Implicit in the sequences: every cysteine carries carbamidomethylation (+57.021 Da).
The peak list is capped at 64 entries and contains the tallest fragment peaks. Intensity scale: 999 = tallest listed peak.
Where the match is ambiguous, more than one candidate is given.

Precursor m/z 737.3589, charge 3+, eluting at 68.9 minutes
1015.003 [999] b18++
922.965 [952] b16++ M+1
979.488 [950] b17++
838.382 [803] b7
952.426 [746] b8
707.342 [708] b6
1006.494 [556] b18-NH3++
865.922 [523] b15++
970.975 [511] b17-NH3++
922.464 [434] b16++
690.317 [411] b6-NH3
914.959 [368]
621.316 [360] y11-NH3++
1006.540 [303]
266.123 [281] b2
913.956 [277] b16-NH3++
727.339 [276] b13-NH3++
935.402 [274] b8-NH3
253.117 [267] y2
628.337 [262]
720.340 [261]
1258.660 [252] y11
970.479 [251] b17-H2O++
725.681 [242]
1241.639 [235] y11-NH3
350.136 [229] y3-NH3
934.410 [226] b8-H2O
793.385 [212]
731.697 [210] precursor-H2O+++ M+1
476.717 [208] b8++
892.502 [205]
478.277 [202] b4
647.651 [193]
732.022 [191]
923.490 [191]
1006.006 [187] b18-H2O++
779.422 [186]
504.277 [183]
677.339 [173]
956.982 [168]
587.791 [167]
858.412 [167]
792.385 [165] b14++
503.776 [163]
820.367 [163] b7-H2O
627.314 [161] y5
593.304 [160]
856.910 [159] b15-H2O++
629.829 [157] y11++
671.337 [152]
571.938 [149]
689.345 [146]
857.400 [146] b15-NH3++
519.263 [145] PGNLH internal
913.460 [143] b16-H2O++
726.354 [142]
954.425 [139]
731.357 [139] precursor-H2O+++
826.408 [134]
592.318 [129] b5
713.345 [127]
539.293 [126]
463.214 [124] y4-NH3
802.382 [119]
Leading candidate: QHIVNDMNPGNLHLFINAY
Posterior probability: 99%
Competing matches: none in contention
Modified residues: none
Calculated mass: 2209.0739 Da
Precursor error: -8.6 ppm
Intensity explained: 72%
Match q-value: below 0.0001
Neutral mass: 2209.055 Da

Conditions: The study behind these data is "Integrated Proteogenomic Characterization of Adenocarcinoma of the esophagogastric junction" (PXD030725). In terms of species, the sample is from Homo sapiens. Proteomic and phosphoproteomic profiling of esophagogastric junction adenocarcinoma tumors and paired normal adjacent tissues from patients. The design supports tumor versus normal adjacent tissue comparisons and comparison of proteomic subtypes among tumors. Recorded for this sample: material: esophagogastric junction tissue. The peptides result from digestion with trypsin. Spectra from autoflex.